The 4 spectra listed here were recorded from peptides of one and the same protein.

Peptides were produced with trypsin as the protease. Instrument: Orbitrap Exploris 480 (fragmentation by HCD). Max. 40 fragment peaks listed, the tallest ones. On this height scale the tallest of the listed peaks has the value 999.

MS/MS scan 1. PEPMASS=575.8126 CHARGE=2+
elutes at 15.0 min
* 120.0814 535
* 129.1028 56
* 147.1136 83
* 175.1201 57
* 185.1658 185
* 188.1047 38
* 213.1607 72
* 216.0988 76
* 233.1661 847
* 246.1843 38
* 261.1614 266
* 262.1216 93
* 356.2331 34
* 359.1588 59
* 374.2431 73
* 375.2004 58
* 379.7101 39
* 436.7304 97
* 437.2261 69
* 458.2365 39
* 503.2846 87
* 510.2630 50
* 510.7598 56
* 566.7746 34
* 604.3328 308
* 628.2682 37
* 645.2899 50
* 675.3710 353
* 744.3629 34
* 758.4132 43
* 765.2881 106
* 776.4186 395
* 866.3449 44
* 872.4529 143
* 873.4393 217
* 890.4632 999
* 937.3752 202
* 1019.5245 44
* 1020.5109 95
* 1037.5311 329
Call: IFNTATEQVK [0.99]
Peaks accounted for: y8 890.4632, a2 233.1661, imm. F 120.0814, y7 776.4186, y6 675.3710, y9 1037.5311, y5 604.3328, b2 261.1614, y8-NH3 873.4393, y8-H2O 872.4529, y8-H2O^2+ 436.7304, y9-NH3 1020.5109, FN internal 262.1216, y4 503.2846, y1 147.1136, NT internal 216.0988, y3 374.2431, y8-NH3^2+ 437.2261, TEQ internal 359.1588, b3 375.2004, y9-NH3^2+ 510.7598, y1-H2O 129.1028, y9-H2O^2+ 510.2630, y9-H2O 1019.5245, y7-H2O 758.4132, y7-H2O^2+ 379.7101, NT-CO internal 188.1047, y2 246.1843, y3-H2O 356.2331

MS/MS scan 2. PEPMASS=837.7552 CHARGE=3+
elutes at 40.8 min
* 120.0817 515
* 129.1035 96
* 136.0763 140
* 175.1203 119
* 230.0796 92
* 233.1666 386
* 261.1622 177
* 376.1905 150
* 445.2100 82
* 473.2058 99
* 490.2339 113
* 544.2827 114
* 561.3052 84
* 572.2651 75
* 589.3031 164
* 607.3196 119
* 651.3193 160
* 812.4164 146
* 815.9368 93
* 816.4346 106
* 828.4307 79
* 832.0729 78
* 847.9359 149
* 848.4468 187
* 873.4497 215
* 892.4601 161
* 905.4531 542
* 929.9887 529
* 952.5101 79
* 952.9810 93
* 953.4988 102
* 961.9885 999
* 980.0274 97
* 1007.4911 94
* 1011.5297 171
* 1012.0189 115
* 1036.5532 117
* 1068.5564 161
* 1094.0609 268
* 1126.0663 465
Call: FLDNVIDASRYPLDQITEM[+15.9949]VR [0.90]
Peaks accounted for: y16^2+ 961.9885, y15^2+ 905.4531, y16-CH4SO^2+ 929.9887, imm. F 120.0817, y19^2+ 1126.0663, a2 233.1666, y19-CH4SO^2+ 1094.0609, y15-CH4SO^2+ 873.4497, b2 261.1622, y17^2+ 1011.5297, b5 589.3031, y7 892.4601, y18^2+ 1068.5564, y5 651.3193, b3 376.1905, y14^2+ 847.9359, y13^2+ 812.4164, imm. Y 136.0763, y1 175.1203, y18-CH4SO^2+ 1036.5532, b4 490.2339, precursor-CH4SO^3+ 816.4346, b4-NH3 473.2058, y8 1007.4911, y14-CH4SO^2+ 815.9368, y16-H2O^2+ 952.9810, DN internal 230.0796, a5 561.3052

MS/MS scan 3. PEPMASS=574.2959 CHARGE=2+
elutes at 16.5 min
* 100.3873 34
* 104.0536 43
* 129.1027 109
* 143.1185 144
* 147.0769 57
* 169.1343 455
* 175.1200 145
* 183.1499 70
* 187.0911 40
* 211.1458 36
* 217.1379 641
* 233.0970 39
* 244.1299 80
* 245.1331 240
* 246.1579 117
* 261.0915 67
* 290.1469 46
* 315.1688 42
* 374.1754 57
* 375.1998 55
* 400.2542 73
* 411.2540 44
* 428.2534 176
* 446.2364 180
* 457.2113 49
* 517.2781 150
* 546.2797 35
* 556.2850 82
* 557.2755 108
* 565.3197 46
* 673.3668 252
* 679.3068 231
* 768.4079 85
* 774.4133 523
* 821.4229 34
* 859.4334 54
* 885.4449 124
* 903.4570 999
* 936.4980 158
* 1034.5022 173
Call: LMETVQAEAR [0.99]
Peaks accounted for: y8 903.4570, a2 217.1379, y7 774.4133, y6 673.3668, b2 245.1331, y4 446.2364, y9 1034.5022, y1 175.1200, y8-H2O 885.4449, y2 246.1579, y5-NH3 557.2755, b5-H2O 556.2850, ME internal 261.0915, b3 374.1754, y3 375.1998, b4-H2O 457.2113, imm. M 104.0536, ME-CO internal 233.0970

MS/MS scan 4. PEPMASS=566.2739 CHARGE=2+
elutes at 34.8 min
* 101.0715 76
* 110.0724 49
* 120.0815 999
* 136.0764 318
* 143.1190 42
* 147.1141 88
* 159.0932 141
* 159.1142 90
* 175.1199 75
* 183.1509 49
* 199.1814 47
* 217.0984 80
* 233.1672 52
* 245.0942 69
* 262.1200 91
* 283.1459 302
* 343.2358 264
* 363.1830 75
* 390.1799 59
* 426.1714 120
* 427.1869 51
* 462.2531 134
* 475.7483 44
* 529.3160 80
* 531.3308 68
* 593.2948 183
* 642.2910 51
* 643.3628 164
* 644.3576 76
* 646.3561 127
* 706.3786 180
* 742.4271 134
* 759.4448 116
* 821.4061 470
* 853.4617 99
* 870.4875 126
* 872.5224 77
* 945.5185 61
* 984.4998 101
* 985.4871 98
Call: FYDLMVGMR [0.99]
Peaks accounted for: imm. F 120.0815, y7 821.4061, imm. Y 136.0764, a2 283.1459, y5 593.2948, y6 706.3786, y4 462.2531, b3 426.1714, y1 175.1199, y3 363.1830

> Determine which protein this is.
Ribonucleoside-diphosphate reductase (C3Y92_19175, A0A4P6HQG1, Solidesulfovibrio carbinolicus).

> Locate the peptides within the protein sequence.
FYDLMVGMR (53-61), IFNTATEQVK (141-150), FLDNVIDASRYPLDQITEMVR (682-702), LMETVQAEAR (737-746).

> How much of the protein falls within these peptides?
5% of the sequence (50 out of 1096 residues).